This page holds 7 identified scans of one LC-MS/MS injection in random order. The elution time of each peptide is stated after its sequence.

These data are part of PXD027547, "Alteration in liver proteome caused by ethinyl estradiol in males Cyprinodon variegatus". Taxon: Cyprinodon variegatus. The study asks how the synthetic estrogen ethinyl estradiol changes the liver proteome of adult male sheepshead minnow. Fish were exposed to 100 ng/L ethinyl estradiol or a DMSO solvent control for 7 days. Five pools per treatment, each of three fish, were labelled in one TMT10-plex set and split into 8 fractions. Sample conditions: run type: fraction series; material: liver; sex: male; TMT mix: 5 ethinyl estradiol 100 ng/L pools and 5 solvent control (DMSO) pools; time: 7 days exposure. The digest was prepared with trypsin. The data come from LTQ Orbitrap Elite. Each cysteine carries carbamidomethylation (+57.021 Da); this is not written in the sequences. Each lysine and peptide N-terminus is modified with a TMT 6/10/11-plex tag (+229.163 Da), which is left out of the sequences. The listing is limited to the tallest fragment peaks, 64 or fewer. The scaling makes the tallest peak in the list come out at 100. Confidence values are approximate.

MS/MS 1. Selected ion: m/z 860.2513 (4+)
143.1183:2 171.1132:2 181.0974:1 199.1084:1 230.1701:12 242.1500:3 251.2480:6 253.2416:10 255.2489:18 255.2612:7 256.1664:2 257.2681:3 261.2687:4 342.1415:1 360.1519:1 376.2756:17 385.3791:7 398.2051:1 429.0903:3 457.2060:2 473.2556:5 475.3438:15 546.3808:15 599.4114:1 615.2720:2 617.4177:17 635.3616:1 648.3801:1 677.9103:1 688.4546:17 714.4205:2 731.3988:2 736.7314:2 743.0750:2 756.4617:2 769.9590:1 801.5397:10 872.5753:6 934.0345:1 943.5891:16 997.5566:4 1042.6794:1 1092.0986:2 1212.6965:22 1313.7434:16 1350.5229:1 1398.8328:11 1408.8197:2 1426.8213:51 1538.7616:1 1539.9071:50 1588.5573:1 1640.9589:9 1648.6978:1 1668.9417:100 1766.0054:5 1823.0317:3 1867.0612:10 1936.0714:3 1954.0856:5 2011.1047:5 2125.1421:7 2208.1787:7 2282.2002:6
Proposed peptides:
  AGDLKPGDTIIEPTSGNTGIGLALAAAVK: secure
Identified fragments: 1668.9417: b12, 1426.8213: b10, 1539.9071: b11, 1212.6965: b8, 617.4177: y4, 376.2756: y1, 688.4546: y5, 943.5891: b5, 1313.7434: b9, 546.3808: y3, 475.3438: y2, 230.1701: tag ion, 1398.8328: a10, 801.5397: y6, 1867.0612: b14, 1640.9589: a12, 2125.1421: b17, 2208.1787: b18-H2O, 872.5753: y7, 1766.0054: b13, 2011.1047: b16, 473.2556: b3, 1954.0856: b15, 1936.0714: b15-H2O, 242.1500: internal GLA, 171.1132: internal GI, 457.2060: internal PTSGN, 256.1664: internal ALA, 143.1183: internal GI-CO, 1408.8197: b10-H2O, 199.1084: internal PT, 1042.6794: y9, 360.1519: internal TSGN, 181.0974: internal PT-H2O, 934.0345: b14 2+
Recorded at 157.7 min

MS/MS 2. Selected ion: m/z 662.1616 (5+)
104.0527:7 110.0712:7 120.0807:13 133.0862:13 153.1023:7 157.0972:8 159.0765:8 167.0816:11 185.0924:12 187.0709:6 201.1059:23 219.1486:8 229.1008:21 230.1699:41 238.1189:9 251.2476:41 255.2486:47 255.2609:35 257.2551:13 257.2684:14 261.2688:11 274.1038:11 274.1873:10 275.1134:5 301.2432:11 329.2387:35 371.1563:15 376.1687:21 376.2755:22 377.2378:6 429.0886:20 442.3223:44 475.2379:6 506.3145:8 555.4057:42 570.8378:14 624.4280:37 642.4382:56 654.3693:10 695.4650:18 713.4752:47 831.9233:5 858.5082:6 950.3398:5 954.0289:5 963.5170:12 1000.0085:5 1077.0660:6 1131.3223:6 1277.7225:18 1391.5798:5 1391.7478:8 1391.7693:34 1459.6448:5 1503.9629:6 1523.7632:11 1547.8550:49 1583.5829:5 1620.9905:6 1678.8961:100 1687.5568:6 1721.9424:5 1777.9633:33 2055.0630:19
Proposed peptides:
  VIISAPSADAPMFVMGVNHEKYDK: secure
Identified fragments: 1678.8961: y10, 642.4382: b4, 1547.8550: y9, 713.4752: b5, 442.3223: b2, 555.4057: b3, 230.1699: tag ion, 624.4280: b4-H2O, 329.2387: b1, 1391.7693: y7, 1777.9633: y11, 201.1059: internal PM-CO, 376.2755: y1, 229.1008: internal PM, 376.1687: internal PMF, 695.4650: b5-H2O, 1277.7225: y6, 371.1563: internal PSAD, 570.8378: y5 2+, 120.0807: immonium F, 185.0924: internal PS, 301.2432: a1, 167.0816: internal PS-H2O, 274.1038: internal SAD, 654.3693: y3, 506.3145: y4 2+, 159.0765: internal SA, 157.0972: internal GV, 110.0712: immonium H, 104.0527: immonium M, 187.0709: internal AD, 1077.0660: y14 2+, 475.2379: internal PMFV
Recorded at 135.2 min

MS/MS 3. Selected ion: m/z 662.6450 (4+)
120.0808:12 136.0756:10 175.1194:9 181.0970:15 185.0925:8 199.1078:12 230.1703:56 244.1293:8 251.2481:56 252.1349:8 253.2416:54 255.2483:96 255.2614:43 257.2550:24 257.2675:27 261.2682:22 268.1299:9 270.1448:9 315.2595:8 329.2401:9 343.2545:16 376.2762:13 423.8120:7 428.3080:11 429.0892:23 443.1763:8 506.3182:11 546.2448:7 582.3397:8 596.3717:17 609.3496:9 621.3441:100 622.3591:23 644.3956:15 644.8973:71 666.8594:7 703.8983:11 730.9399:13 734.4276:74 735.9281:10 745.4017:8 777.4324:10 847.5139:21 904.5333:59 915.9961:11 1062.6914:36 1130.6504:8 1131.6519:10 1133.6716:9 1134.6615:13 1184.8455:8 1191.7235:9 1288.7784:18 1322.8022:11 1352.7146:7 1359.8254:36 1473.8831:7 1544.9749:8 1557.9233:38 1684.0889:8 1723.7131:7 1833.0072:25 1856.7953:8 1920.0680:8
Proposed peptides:
  LYDILGVSPTAPESELKK: secure
Identified fragments: 621.3441: b3, 734.4276: b4, 644.8973: y7 2+, 904.5333: b6, 230.1703: tag ion, 1557.9233: y10, 1062.6914: y5, 1359.8254: y8, 847.5139: b5, 1288.7784: y7, 596.3717: y6 2+, 343.2545: b1, 181.0970: internal PT-H2O, 376.2762: y1, 730.9399: y9 2+, 199.1078: internal PT, 506.3182: b2, 136.0756: immonium Y, 1191.7235: y6, 270.1448: internal PTA, 315.2595: a1, 244.1293: internal GVS, 443.1763: internal PESE, 252.1349: internal PTA-H2O, 185.0925: internal SP, 423.8120: y3 2+
Recorded at 147.0 min

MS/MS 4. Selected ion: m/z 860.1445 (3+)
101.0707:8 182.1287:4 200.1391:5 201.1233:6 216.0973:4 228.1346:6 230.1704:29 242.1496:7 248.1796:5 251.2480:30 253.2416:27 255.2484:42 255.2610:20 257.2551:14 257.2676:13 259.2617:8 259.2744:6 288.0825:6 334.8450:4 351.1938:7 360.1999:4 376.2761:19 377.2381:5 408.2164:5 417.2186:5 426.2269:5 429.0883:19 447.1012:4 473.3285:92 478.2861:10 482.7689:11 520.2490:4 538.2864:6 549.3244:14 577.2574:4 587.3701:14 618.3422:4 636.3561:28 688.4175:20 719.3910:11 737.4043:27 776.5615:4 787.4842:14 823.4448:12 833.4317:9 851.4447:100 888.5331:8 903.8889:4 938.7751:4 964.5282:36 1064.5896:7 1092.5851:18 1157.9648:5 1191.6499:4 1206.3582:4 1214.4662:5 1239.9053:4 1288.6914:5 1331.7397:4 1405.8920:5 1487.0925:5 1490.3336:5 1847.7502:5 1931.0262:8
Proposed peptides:
  FTASTNIQVVGDDLTVTNPK: secure
Identified fragments: 851.4447: b6, 473.3285: y2, 964.5282: b7, 230.1704: tag ion, 636.3561: b4, 737.4043: b5, 688.4175: y4, 376.2761: y1, 1092.5851: b8, 549.3244: b3, 787.4842: y5, 587.3701: y3, 823.4448: a6, 719.3910: b5-H2O, 478.2861: b2, 833.4317: b6-H2O, 101.0707: immonium Q, 888.5331: y6, 1064.5896: a8, 242.1496: internal IQ, 288.0825: internal GDD, 201.1233: internal TV, 228.1346: internal NI, 377.2381: b1, 1288.6914: y10, 200.1391: internal NI-CO, 1191.6499: b9, 216.0973: internal TN, 618.3422: b4-H2O
Recorded at 141.7 min

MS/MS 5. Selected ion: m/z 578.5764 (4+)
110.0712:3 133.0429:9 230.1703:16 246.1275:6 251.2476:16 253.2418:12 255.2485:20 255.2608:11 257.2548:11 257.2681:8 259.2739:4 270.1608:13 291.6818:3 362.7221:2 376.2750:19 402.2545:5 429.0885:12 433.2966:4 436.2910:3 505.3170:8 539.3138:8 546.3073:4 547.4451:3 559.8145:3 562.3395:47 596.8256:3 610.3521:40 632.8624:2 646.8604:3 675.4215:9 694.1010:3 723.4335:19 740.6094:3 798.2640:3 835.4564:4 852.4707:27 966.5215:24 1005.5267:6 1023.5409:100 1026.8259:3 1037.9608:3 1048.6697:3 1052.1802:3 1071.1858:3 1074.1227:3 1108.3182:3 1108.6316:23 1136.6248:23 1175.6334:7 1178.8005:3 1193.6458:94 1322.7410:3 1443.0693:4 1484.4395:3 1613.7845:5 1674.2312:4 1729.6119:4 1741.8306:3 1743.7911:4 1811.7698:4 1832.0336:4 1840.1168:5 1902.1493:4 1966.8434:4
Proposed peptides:
  TAHALENGLGVIACIGEK: secure
Identified fragments: 1023.5409: b8, 1193.6458: b10, 562.3395: y3, 610.3521: b4, 852.4707: b6, 966.5215: b7, 1136.6248: b9, 1108.6316: a9, 376.2750: y1, 723.4335: b5, 230.1703: tag ion, 270.1608: b3 2+, 133.0429: immonium C(cam), 675.4215: y4, 539.3138: b3, 505.3170: y2, 1175.6334: b10-H2O, 1005.5267: b8-H2O, 402.2545: b2, 835.4564: y5, 646.8604: b11 2+, 110.0712: immonium H
Recorded at 133.8 min

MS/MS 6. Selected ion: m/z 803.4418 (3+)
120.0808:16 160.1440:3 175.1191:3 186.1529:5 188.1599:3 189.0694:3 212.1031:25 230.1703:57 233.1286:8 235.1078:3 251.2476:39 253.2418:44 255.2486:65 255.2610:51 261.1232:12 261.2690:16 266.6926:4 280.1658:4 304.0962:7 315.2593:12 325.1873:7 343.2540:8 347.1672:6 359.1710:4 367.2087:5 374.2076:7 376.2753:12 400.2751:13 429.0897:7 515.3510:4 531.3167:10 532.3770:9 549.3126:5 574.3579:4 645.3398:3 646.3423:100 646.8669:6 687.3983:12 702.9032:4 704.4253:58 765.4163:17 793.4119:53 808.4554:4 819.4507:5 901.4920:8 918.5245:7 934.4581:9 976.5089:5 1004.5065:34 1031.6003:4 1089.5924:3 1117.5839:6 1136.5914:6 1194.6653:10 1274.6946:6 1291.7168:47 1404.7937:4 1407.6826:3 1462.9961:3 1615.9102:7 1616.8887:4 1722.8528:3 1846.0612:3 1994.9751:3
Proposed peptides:
  LGMDFPNLPYLVDGDRK: secure
Identified fragments: 646.3423: b4, 704.4253: y4, 230.1703: tag ion, 793.4119: b5, 1291.7168: y9, 1004.5065: b7, 212.1031: internal PN, 765.4163: a5, 120.0808: immonium F, 400.2751: b2, 687.3983: y4-NH3, 261.1232: internal PY, 315.2593: a1, 376.2753: y1, 1194.6653: y8, 531.3167: b3, 532.3770: y2, 233.1286: internal PY-CO, 901.4920: y6-NH3, 343.2540: b1, 374.2076: internal LPY, 325.1873: internal PNL, 304.0962: internal GMD, 1615.9102: y12, 918.5245: y6, 1274.6946: y9-NH3, 1117.5839: b8, 819.4507: y5, 976.5089: a7, 266.6926: y2 2+, 359.1710: internal FPN, 515.3510: y2-NH3, 1404.7937: y10, 702.9032: y10 2+, 1031.6003: y7, 808.4554: y12 2+, 1089.5924: a8, 189.0694: internal GM
Recorded at 160.4 min

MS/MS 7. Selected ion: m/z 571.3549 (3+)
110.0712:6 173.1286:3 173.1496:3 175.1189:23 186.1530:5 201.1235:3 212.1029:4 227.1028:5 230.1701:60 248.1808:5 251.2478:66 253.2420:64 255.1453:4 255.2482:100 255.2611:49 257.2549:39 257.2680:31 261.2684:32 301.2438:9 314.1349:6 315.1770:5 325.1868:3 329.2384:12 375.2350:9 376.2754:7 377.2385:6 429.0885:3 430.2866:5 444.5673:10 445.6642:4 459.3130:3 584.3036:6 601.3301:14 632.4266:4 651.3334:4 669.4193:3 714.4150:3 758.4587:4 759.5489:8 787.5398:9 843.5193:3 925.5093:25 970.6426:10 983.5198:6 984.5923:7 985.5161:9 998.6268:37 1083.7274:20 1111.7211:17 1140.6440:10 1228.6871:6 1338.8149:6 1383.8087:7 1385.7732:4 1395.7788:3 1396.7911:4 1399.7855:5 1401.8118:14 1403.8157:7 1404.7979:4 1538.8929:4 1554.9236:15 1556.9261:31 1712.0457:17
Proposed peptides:
  VTKPNIPESIR: secure
Identified fragments: 230.1701: tag ion, 925.5093: y8, 175.1189: y1, 1083.7274: a6, 1712.0457: parent, 1111.7211: b6, 601.3301: y5, 329.2384: b1, 375.2350: y3, 787.5398: b3, 301.2438: a1, 759.5489: a3, 1383.8087: y10, 584.3036: y5-NH3, 314.1349: internal PES, 430.2866: b2, 669.4193: b8 2+, 325.1868: internal PNI, 714.4150: y6
Recorded at 89.4 min